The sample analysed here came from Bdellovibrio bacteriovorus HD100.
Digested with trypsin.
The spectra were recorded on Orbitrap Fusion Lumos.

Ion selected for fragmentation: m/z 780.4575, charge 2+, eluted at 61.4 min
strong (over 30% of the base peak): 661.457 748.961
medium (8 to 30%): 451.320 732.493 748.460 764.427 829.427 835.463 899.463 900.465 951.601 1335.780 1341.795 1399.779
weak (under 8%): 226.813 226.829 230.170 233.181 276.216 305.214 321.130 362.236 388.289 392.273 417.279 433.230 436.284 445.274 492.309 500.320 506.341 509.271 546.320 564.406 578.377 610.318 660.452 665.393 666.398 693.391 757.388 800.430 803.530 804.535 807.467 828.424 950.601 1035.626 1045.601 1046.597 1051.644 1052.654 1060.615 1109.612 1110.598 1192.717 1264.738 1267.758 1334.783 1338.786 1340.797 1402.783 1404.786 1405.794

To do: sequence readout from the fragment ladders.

Precursor record: m/z 780.4575 | charge 2+ | neutral mass 1558.900 Da.

y ions read from the C-terminal end; the starting point is water plus a proton (19.018):
y1 451.320: +432.302 = K(+304.21)
y2 564.406: +113.086 = L/I
y3 661.457: +97.051 = P
y4 732.493: +71.036 = A
y5 803.530: +71.037 = A
y6 950.601: +147.071 = F
y7 1051.644: +101.043 = T
Step from the last y ion to MH+: 508.26 = a gap that could be C + T, or G + M(+15.99), after taking off the terminal +304.21

b ions in order from the N-terminus, measured from a proton (1.007):
b1 362.236: +361.229 = G with the terminal +304.21
b2 509.271: +147.035 = M(+15.99)
b3 610.318: +101.047 = T
b4 757.388: +147.070 = F
b5 828.424: +71.036 = A
b6 899.463: +71.039 = A
From the final b ion to the full peptide (MH+, water subtracted): 642.43 = a gap that this step does not resolve

The peptide assignment is [+304.2071]-GM[+15.9949]TFAAPIK[+304.2071], for which the calculated mass is 1558.904 Da. The masses do not tell L from I, so that choice is not read from the ladders.

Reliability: 99%
Fragment ions:
ion	m/z
intact tag	305.214
b1	362.236
b2-CH4SO	445.274
y1	451.320
b2	509.271
b3-CH4SO	546.320
y2	564.406
b3	610.318
y3	661.457
b4-CH4SO	693.391
y4	732.493
p-CH4SO++	748.460
b4	757.388
b5-CH4SO	764.427
a5	800.430
y5	803.530
y5 isotope	804.535
b5	828.424
b6-CH4SO	835.463
b6	899.463
y6	950.601
b8-CH4SO	1045.601
y7	1051.644